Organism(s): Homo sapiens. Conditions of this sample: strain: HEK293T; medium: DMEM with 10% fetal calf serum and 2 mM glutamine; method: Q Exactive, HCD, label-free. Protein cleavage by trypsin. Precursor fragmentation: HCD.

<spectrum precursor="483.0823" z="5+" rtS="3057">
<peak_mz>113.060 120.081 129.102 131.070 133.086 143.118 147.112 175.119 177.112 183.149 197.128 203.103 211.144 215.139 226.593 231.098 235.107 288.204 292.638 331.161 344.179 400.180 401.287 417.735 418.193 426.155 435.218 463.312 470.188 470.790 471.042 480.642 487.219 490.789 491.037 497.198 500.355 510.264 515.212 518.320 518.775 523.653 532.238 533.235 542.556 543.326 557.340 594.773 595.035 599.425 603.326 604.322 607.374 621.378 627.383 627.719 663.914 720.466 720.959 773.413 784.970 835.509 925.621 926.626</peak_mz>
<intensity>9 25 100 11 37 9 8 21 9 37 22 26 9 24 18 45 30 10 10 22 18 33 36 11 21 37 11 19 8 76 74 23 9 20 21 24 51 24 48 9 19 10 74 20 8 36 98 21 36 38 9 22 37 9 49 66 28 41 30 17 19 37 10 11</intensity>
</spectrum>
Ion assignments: y1+ +R at 175.119, y2+ +L at 288.204, y3+ +L at 401.287, y4+ +V at 500.355, y5+ +V at 599.425, y8+ +PTK at 925.621, y8++ at 463.312, y9++ +C[Carbamidomethyl] at 543.326, y10++ +K at 607.374, y11++ +L at 663.914, y12++ +I at 720.466, y12+++ at 480.642, y13++ +E at 784.970, y13+++ at 523.653, y14++ +T at 835.509, y14+++ at 557.340, y15+++ +L at 595.035, y16+++ +P at 627.383, b3+ +KSD at 331.161, b4+ +S at 418.193, b5+ +N at 532.238, b4-H2O+ at 400.180, b5-NH3+ at 515.212, int. PL-CO at 183.149, int. LT-H2O at 197.128, int. TE-CO at 203.103, int. PL at 211.144, int. LT at 215.139, int. TE at 231.098, int. LTE at 344.179, y16+++ 13C at 627.719, y8+ 13C at 926.626
Assignment: KSDSNPLTEILKC[Carbamidomethyl]PTKVVLLR - confident
Mods: carbamidomethylation on C13; Theoretical neutral mass: 2410.3618 Da; Error: +5.5 ppm; Share of listed intensity explained: 59%; Source protein: Splicing factor 45 (RBM17, Q96I25); Location: 290-310; Stretches of unproven order: K1-D3, P14-K16